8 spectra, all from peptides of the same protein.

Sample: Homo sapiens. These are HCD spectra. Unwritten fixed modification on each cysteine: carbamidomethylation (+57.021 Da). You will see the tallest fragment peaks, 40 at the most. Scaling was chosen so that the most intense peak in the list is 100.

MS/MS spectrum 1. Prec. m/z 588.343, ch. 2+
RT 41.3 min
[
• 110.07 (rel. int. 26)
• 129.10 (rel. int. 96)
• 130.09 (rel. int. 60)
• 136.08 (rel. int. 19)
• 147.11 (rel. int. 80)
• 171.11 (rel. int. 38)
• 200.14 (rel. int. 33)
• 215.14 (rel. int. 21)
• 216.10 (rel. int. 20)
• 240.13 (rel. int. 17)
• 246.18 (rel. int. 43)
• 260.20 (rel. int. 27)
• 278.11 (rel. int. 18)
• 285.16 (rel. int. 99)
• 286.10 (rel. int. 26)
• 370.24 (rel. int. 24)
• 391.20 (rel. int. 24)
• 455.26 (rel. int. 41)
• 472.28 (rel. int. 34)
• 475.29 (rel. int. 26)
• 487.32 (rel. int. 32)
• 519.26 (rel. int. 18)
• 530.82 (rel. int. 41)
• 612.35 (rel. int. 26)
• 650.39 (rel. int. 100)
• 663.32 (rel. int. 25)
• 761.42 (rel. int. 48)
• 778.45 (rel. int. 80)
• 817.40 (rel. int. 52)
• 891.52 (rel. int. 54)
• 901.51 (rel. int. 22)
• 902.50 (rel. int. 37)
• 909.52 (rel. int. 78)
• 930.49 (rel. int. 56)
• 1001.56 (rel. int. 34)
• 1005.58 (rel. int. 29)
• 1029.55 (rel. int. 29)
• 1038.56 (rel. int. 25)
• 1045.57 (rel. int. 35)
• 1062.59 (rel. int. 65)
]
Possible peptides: {"LGNLQYNLLK": "99%"}
Interpreted peaks:
[
• 110.07 (rel. int. 26) ?
• 129.10 (rel. int. 96) y1-H2O
• 130.09 (rel. int. 60) y1-NH3
• 136.08 (rel. int. 19) immonium Y
• 147.11 (rel. int. 80) y1
• 171.11 (rel. int. 38) b2
• 200.14 (rel. int. 33) ?
• 215.14 (rel. int. 21) ?
• 216.10 (rel. int. 20) ?
• 240.13 (rel. int. 17) ?
• 246.18 (rel. int. 43) ?
• 260.20 (rel. int. 27) y2
• 278.11 (rel. int. 18) int(YN)
• 285.16 (rel. int. 99) b3
• 286.10 (rel. int. 26) ?
• 370.24 (rel. int. 24) ?
• 391.20 (rel. int. 24) int(YNL)
• 455.26 (rel. int. 41) ?
• 472.28 (rel. int. 34) ?
• 475.29 (rel. int. 26) ?
• 487.32 (rel. int. 32) y4
• 519.26 (rel. int. 18) int(NLQY)
• 530.82 (rel. int. 41) ?
• 612.35 (rel. int. 26) ?
• 650.39 (rel. int. 100) y5
• 663.32 (rel. int. 25) ?
• 761.42 (rel. int. 48) y6-NH3
• 778.45 (rel. int. 80) y6
• 817.40 (rel. int. 52) ?
• 891.52 (rel. int. 54) y7
• 901.51 (rel. int. 22) ?
• 902.50 (rel. int. 37) ?
• 909.52 (rel. int. 78) ?
• 930.49 (rel. int. 56) ?
• 1001.56 (rel. int. 34) ?
• 1005.58 (rel. int. 29) y8
• 1029.55 (rel. int. 29) ?
• 1038.56 (rel. int. 25) ?
• 1045.57 (rel. int. 35) y9-NH3
• 1062.59 (rel. int. 65) y9
]

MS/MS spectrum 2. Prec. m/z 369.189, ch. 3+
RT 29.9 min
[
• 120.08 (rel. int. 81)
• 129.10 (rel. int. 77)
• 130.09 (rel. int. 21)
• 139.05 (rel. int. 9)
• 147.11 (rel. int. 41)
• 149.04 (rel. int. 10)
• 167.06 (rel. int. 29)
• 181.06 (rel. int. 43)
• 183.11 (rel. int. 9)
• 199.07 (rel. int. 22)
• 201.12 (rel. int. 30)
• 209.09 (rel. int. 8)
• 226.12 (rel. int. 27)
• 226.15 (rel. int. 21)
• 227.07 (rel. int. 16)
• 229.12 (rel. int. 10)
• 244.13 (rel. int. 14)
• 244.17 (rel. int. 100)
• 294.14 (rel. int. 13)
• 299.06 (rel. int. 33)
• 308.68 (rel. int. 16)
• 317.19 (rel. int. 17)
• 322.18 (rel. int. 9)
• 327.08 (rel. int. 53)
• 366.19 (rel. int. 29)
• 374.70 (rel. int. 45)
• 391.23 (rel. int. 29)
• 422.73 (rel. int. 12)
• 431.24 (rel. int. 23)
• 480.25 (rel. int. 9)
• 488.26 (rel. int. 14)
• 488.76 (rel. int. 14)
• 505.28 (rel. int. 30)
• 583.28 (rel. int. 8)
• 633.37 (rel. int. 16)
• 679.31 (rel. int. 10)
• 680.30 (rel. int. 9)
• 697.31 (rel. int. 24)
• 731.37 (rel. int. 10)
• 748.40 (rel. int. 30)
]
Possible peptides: {"EDLDKNFPK": "99%"}
Interpreted peaks:
[
• 120.08 (rel. int. 81) immonium F
• 129.10 (rel. int. 77) y1-H2O
• 130.09 (rel. int. 21) y1-NH3
• 139.05 (rel. int. 9) ?
• 147.11 (rel. int. 41) y1
• 149.04 (rel. int. 10) ?
• 167.06 (rel. int. 29) ?
• 181.06 (rel. int. 43) ?
• 183.11 (rel. int. 9) ?
• 199.07 (rel. int. 22) ?
• 201.12 (rel. int. 30) int(DL-CO)
• 209.09 (rel. int. 8) ?
• 226.12 (rel. int. 27) ?
• 226.15 (rel. int. 21) y2-H2O
• 227.07 (rel. int. 16) b2-H2O
• 229.12 (rel. int. 10) int(DL)
• 244.13 (rel. int. 14) int(DK)
• 244.17 (rel. int. 100) y2
• 294.14 (rel. int. 13) ?
• 299.06 (rel. int. 33) ?
• 308.68 (rel. int. 16) y5-NH3++
• 317.19 (rel. int. 17) y5++
• 322.18 (rel. int. 9) ?
• 327.08 (rel. int. 53) ?
• 366.19 (rel. int. 29) y6-NH3++
• 374.70 (rel. int. 45) y6++
• 391.23 (rel. int. 29) y3
• 422.73 (rel. int. 12) y7-NH3++
• 431.24 (rel. int. 23) y7++
• 480.25 (rel. int. 9) y8-NH3++
• 488.26 (rel. int. 14) y4-NH3
• 488.76 (rel. int. 14) y8++
• 505.28 (rel. int. 30) ?
• 583.28 (rel. int. 8) b5-H2O
• 633.37 (rel. int. 16) y5
• 679.31 (rel. int. 10) ?
• 680.30 (rel. int. 9) ?
• 697.31 (rel. int. 24) b6-H2O
• 731.37 (rel. int. 10) y6-NH3
• 748.40 (rel. int. 30) y6
]

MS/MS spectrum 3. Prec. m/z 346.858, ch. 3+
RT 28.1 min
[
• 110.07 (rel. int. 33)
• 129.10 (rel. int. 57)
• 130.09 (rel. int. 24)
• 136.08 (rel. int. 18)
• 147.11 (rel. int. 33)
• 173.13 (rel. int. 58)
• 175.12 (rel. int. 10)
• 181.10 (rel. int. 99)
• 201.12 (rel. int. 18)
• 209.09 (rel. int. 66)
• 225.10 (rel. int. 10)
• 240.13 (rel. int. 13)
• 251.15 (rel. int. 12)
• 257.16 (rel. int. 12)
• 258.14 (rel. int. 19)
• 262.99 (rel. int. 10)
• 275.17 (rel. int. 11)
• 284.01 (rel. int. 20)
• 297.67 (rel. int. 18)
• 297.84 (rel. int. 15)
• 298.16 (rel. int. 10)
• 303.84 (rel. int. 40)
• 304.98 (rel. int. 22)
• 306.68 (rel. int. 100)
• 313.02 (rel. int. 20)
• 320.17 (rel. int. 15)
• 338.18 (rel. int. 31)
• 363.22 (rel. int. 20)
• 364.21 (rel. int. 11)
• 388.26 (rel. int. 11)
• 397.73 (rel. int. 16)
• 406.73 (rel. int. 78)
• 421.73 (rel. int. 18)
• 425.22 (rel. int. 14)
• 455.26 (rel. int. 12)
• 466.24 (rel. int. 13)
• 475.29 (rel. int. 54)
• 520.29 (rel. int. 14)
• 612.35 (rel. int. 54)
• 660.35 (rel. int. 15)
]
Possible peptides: {"EPSLHSLQK": "99%"}
Interpreted peaks:
[
• 110.07 (rel. int. 33) immonium H
• 129.10 (rel. int. 57) y1-H2O
• 130.09 (rel. int. 24) y1-NH3
• 136.08 (rel. int. 18) ?
• 147.11 (rel. int. 33) y1
• 173.13 (rel. int. 58) int(SL-CO)
• 175.12 (rel. int. 10) ?
• 181.10 (rel. int. 99) ?
• 201.12 (rel. int. 18) int(SL)
• 209.09 (rel. int. 66) b2-H2O
• 225.10 (rel. int. 10) int(HS)
• 240.13 (rel. int. 13) ?
• 251.15 (rel. int. 12) int(LH)
• 257.16 (rel. int. 12) y2-H2O
• 258.14 (rel. int. 19) y2-NH3
• 262.99 (rel. int. 10) ?
• 275.17 (rel. int. 11) y2
• 284.01 (rel. int. 20) ?
• 297.67 (rel. int. 18) y5-H2O++
• 297.84 (rel. int. 15) ?
• 298.16 (rel. int. 10) y5-NH3++
• 303.84 (rel. int. 40) y8+++
• 304.98 (rel. int. 22) ?
• 306.68 (rel. int. 100) y5++
• 313.02 (rel. int. 20) ?
• 320.17 (rel. int. 15) int(SLH-H2O)
• 338.18 (rel. int. 31) int(SLH)
• 363.22 (rel. int. 20) y6++
• 364.21 (rel. int. 11) ?
• 388.26 (rel. int. 11) y3
• 397.73 (rel. int. 16) y7-H2O++
• 406.73 (rel. int. 78) y7++
• 421.73 (rel. int. 18) ?
• 425.22 (rel. int. 14) int(SLHS)
• 455.26 (rel. int. 12) y8++
• 466.24 (rel. int. 13) int(HSLQ)
• 475.29 (rel. int. 54) y4
• 520.29 (rel. int. 14) ?
• 612.35 (rel. int. 54) y5
• 660.35 (rel. int. 15) ?
]

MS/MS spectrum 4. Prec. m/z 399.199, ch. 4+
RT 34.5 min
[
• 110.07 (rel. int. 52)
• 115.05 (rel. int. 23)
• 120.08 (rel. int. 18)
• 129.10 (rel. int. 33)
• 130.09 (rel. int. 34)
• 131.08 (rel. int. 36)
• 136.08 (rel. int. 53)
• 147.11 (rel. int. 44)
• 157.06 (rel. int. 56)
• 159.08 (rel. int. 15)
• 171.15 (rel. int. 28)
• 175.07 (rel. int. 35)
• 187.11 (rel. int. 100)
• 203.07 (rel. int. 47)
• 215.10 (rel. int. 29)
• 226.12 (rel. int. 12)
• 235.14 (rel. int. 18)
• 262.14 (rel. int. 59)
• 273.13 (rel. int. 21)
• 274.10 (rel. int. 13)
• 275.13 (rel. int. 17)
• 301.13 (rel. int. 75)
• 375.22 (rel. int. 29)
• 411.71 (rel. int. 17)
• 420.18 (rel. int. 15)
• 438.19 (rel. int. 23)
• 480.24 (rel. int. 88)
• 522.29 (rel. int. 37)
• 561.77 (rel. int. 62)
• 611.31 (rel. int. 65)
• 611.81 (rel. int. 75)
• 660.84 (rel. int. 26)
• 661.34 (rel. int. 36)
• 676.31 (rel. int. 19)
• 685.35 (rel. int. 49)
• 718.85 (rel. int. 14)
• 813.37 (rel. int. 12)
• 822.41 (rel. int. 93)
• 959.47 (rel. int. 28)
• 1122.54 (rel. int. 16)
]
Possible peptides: {"ASDVVYHHYFLDK": "99%"}
Interpreted peaks:
[
• 110.07 (rel. int. 52) immonium H
• 115.05 (rel. int. 23) ?
• 120.08 (rel. int. 18) immonium F
• 129.10 (rel. int. 33) y1-H2O
• 130.09 (rel. int. 34) y1-NH3
• 131.08 (rel. int. 36) a2
• 136.08 (rel. int. 53) immonium Y
• 147.11 (rel. int. 44) y1
• 157.06 (rel. int. 56) ?
• 159.08 (rel. int. 15) b2
• 171.15 (rel. int. 28) ?
• 175.07 (rel. int. 35) int(SD-CO)
• 187.11 (rel. int. 100) int(DV-CO)
• 203.07 (rel. int. 47) int(SD)
• 215.10 (rel. int. 29) int(DV)
• 226.12 (rel. int. 12) ?
• 235.14 (rel. int. 18) ?
• 262.14 (rel. int. 59) y2
• 273.13 (rel. int. 21) int(YH-CO)
• 274.10 (rel. int. 13) b3
• 275.13 (rel. int. 17) int(HH)
• 301.13 (rel. int. 75) int(YH)
• 375.22 (rel. int. 29) y3
• 411.71 (rel. int. 17) y6++
• 420.18 (rel. int. 15) ?
• 438.19 (rel. int. 23) int(YHH)
• 480.24 (rel. int. 88) y7++
• 522.29 (rel. int. 37) y4
• 561.77 (rel. int. 62) y8++
• 611.31 (rel. int. 65) y9++
• 611.81 (rel. int. 75) y9++ 13C
• 660.84 (rel. int. 26) y10++
• 661.34 (rel. int. 36) y10++ 13C
• 676.31 (rel. int. 19) ?
• 685.35 (rel. int. 49) y5
• 718.85 (rel. int. 14) ?
• 813.37 (rel. int. 12) ?
• 822.41 (rel. int. 93) y6
• 959.47 (rel. int. 28) y7
• 1122.54 (rel. int. 16) y8
]

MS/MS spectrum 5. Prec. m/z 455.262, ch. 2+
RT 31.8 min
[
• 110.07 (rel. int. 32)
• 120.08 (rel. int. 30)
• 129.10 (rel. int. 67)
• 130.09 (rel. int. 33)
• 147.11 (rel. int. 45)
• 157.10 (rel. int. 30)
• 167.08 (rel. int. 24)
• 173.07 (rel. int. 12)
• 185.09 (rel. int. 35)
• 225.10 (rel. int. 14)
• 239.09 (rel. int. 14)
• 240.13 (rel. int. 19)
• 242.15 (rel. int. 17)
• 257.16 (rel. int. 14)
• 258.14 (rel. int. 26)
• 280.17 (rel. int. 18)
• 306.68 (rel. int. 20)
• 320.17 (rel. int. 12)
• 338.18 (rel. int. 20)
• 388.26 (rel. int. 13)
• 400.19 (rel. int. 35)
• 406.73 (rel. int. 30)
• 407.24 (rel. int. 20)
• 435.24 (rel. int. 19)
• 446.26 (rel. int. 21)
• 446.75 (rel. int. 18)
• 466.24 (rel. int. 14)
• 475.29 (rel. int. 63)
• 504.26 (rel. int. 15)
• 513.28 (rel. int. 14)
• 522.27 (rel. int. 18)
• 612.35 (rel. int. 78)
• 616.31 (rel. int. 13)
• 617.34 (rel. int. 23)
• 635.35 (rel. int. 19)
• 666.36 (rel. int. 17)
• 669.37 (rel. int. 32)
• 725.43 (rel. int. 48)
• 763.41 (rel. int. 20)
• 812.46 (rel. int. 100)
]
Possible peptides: {"PSLHSLQK": "99%"}
Interpreted peaks:
[
• 110.07 (rel. int. 32) immonium H
• 120.08 (rel. int. 30) ?
• 129.10 (rel. int. 67) y1-H2O
• 130.09 (rel. int. 33) y1-NH3
• 147.11 (rel. int. 45) y1
• 157.10 (rel. int. 30) a2
• 167.08 (rel. int. 24) b2-H2O
• 173.07 (rel. int. 12) ?
• 185.09 (rel. int. 35) b2
• 225.10 (rel. int. 14) int(HS)
• 239.09 (rel. int. 14) ?
• 240.13 (rel. int. 19) ?
• 242.15 (rel. int. 17) int(LQ)
• 257.16 (rel. int. 14) y2-H2O
• 258.14 (rel. int. 26) y2-NH3
• 280.17 (rel. int. 18) b3-H2O
• 306.68 (rel. int. 20) y5++
• 320.17 (rel. int. 12) int(SLH-H2O)
• 338.18 (rel. int. 20) int(SLH)
• 388.26 (rel. int. 13) y3
• 400.19 (rel. int. 35) ?
• 406.73 (rel. int. 30) y7++
• 407.24 (rel. int. 20) a4
• 435.24 (rel. int. 19) b4
• 446.26 (rel. int. 21) precursor-H2O++
• 446.75 (rel. int. 18) precursor-NH3++
• 466.24 (rel. int. 14) int(HSLQ)
• 475.29 (rel. int. 63) y4
• 504.26 (rel. int. 15) b5-H2O
• 513.28 (rel. int. 14) ?
• 522.27 (rel. int. 18) b5
• 612.35 (rel. int. 78) y5
• 616.31 (rel. int. 13) ?
• 617.34 (rel. int. 23) b6-H2O
• 635.35 (rel. int. 19) b6
• 666.36 (rel. int. 17) ?
• 669.37 (rel. int. 32) ?
• 725.43 (rel. int. 48) y6
• 763.41 (rel. int. 20) b7
• 812.46 (rel. int. 100) y7
]

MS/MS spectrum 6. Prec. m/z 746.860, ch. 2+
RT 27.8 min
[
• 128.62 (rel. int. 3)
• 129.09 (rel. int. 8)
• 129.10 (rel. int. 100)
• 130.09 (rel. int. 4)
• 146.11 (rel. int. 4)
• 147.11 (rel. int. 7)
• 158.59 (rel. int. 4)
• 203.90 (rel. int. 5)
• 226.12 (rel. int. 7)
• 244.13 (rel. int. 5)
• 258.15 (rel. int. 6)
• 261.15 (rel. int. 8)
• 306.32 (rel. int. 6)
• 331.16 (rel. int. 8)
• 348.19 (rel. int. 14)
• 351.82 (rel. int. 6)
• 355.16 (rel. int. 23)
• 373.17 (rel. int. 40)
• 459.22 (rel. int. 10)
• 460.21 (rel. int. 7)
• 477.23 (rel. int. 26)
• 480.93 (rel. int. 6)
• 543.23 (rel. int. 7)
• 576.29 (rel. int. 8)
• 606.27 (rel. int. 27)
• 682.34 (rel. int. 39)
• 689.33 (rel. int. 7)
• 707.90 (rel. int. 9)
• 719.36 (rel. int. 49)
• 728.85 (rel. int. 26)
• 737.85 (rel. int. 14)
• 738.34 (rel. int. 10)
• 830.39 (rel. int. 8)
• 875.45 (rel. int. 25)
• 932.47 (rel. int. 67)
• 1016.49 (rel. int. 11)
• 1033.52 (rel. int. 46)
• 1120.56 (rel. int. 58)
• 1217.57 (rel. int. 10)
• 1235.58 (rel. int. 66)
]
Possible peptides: {"Q[+0.9840]KDSTGGVLEESNK": "99%"}
Interpreted peaks:
[
• 128.62 (rel. int. 3) ?
• 129.09 (rel. int. 8) ?
• 129.10 (rel. int. 100) y1-H2O
• 130.09 (rel. int. 4) y1-NH3
• 146.11 (rel. int. 4) ?
• 147.11 (rel. int. 7) y1
• 158.59 (rel. int. 4) ?
• 203.90 (rel. int. 5) ?
• 226.12 (rel. int. 7) ?
• 244.13 (rel. int. 5) y2-NH3
• 258.15 (rel. int. 6) b2
• 261.15 (rel. int. 8) y2
• 306.32 (rel. int. 6) ?
• 331.16 (rel. int. 8) y3-NH3
• 348.19 (rel. int. 14) y3
• 351.82 (rel. int. 6) ?
• 355.16 (rel. int. 23) b3-H2O
• 373.17 (rel. int. 40) b3
• 459.22 (rel. int. 10) y4-H2O
• 460.21 (rel. int. 7) b4
• 477.23 (rel. int. 26) y4
• 480.93 (rel. int. 6) ?
• 543.23 (rel. int. 7) b5-H2O
• 576.29 (rel. int. 8) ?
• 606.27 (rel. int. 27) y5
• 682.34 (rel. int. 39) y13++
• 689.33 (rel. int. 7) ?
• 707.90 (rel. int. 9) ?
• 719.36 (rel. int. 49) y6
• 728.85 (rel. int. 26) ?
• 737.85 (rel. int. 14) precursor-H2O++
• 738.34 (rel. int. 10) precursor-NH3++
• 830.39 (rel. int. 8) ?
• 875.45 (rel. int. 25) y8
• 932.47 (rel. int. 67) y9
• 1016.49 (rel. int. 11) b10
• 1033.52 (rel. int. 46) y10
• 1120.56 (rel. int. 58) y11
• 1217.57 (rel. int. 10) y12-H2O
• 1235.58 (rel. int. 66) y12
]

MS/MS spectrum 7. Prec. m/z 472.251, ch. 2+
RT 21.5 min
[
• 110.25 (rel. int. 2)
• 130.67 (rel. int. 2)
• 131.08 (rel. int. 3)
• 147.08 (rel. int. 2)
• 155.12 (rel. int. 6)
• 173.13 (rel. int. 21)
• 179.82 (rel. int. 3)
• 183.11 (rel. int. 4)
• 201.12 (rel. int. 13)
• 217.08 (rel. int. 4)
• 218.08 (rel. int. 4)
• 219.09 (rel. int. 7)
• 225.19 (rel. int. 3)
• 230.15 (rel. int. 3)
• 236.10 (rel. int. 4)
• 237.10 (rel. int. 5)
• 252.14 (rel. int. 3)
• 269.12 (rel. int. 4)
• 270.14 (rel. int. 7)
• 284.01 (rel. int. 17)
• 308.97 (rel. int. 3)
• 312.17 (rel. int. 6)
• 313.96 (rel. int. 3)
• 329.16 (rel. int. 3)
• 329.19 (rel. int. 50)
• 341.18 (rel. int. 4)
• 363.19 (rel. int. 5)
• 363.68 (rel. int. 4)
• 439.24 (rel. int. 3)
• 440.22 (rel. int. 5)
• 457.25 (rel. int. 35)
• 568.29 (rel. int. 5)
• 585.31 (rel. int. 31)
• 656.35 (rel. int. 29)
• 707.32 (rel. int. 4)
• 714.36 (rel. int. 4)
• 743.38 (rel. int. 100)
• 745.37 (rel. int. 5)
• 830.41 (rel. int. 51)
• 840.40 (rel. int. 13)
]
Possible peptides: {"LSSAQQPGR": "99%"}
Interpreted peaks:
[
• 110.25 (rel. int. 2) ?
• 130.67 (rel. int. 2) ?
• 131.08 (rel. int. 3) ?
• 147.08 (rel. int. 2) ?
• 155.12 (rel. int. 6) ?
• 173.13 (rel. int. 21) a2
• 179.82 (rel. int. 3) ?
• 183.11 (rel. int. 4) b2-H2O
• 201.12 (rel. int. 13) b2
• 217.08 (rel. int. 4) ?
• 218.08 (rel. int. 4) ?
• 219.09 (rel. int. 7) ?
• 225.19 (rel. int. 3) ?
• 230.15 (rel. int. 3) ?
• 236.10 (rel. int. 4) ?
• 237.10 (rel. int. 5) ?
• 252.14 (rel. int. 3) ?
• 269.12 (rel. int. 4) ?
• 270.14 (rel. int. 7) b3-H2O
• 284.01 (rel. int. 17) ?
• 308.97 (rel. int. 3) ?
• 312.17 (rel. int. 6) y3-NH3
• 313.96 (rel. int. 3) ?
• 329.16 (rel. int. 3) ?
• 329.19 (rel. int. 50) y3
• 341.18 (rel. int. 4) b4-H2O
• 363.19 (rel. int. 5) y7-H2O++
• 363.68 (rel. int. 4) y7-NH3++
• 439.24 (rel. int. 3) y4-H2O
• 440.22 (rel. int. 5) y4-NH3
• 457.25 (rel. int. 35) y4
• 568.29 (rel. int. 5) y5-NH3
• 585.31 (rel. int. 31) y5
• 656.35 (rel. int. 29) y6
• 707.32 (rel. int. 4) ?
• 714.36 (rel. int. 4) ?
• 743.38 (rel. int. 100) y7
• 745.37 (rel. int. 5) ?
• 830.41 (rel. int. 51) y8
• 840.40 (rel. int. 13) ?
]

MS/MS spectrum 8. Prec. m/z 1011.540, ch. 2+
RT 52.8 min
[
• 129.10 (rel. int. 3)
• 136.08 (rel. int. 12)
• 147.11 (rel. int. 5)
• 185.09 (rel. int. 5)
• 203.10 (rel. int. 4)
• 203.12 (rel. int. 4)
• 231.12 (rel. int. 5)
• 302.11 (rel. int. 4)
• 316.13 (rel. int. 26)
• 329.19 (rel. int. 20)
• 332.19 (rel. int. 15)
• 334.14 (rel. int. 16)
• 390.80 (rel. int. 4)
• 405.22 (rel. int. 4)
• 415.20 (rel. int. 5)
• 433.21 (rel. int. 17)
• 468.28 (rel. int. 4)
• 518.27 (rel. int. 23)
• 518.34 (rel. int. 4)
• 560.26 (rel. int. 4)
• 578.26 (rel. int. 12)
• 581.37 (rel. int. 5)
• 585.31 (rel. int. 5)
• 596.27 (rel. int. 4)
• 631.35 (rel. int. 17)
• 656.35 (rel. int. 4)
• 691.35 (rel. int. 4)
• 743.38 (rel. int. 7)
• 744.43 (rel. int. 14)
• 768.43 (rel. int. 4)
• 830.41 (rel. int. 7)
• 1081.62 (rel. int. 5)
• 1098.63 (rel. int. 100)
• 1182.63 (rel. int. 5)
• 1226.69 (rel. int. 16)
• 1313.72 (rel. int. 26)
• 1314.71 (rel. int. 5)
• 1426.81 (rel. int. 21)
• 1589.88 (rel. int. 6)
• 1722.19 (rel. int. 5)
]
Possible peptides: {"TTMVYLSQPGTVLLWANK": "99%"}
Interpreted peaks:
[
• 129.10 (rel. int. 3) y1-H2O
• 136.08 (rel. int. 12) immonium Y
• 147.11 (rel. int. 5) y1
• 185.09 (rel. int. 5) b2-H2O
• 203.10 (rel. int. 4) b2
• 203.12 (rel. int. 4) int(MV-CO)
• 231.12 (rel. int. 5) int(MV)
• 302.11 (rel. int. 4) ?
• 316.13 (rel. int. 26) b3-H2O
• 329.19 (rel. int. 20) ?
• 332.19 (rel. int. 15) y3
• 334.14 (rel. int. 16) b3
• 390.80 (rel. int. 4) ?
• 405.22 (rel. int. 4) ?
• 415.20 (rel. int. 5) b4-H2O
• 433.21 (rel. int. 17) b4
• 468.28 (rel. int. 4) ?
• 518.27 (rel. int. 23) y4
• 518.34 (rel. int. 4) ?
• 560.26 (rel. int. 4) ?
• 578.26 (rel. int. 12) b5-H2O
• 581.37 (rel. int. 5) int(PGTVLL)
• 585.31 (rel. int. 5) ?
• 596.27 (rel. int. 4) b5
• 631.35 (rel. int. 17) y5
• 656.35 (rel. int. 4) ?
• 691.35 (rel. int. 4) b6-H2O
• 743.38 (rel. int. 7) ?
• 744.43 (rel. int. 14) y6
• 768.43 (rel. int. 4) ?
• 830.41 (rel. int. 7) ?
• 1081.62 (rel. int. 5) y10-NH3
• 1098.63 (rel. int. 100) y10
• 1182.63 (rel. int. 5) ?
• 1226.69 (rel. int. 16) y11
• 1313.72 (rel. int. 26) y12
• 1314.71 (rel. int. 5) ?
• 1426.81 (rel. int. 21) y13
• 1589.88 (rel. int. 6) y14
• 1722.19 (rel. int. 5) ?
]

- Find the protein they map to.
  Protein-lysine methyltransferase METTL21C (METTL21C, Q5VZV1).

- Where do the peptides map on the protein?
  LSSAQQPGR (5-13), QKDSTGGVLEESNK (34-47), EPSLHSLQK (49-57), PSLHSLQK (50-57), LGNLQYNLLK (146-155), EDLDKNFPK (174-182), ASDVVYHHYFLDK (192-204), TTMVYLSQPGTVLLWANK (207-224).

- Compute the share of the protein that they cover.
  That is 82 of 264 residues, so 31%.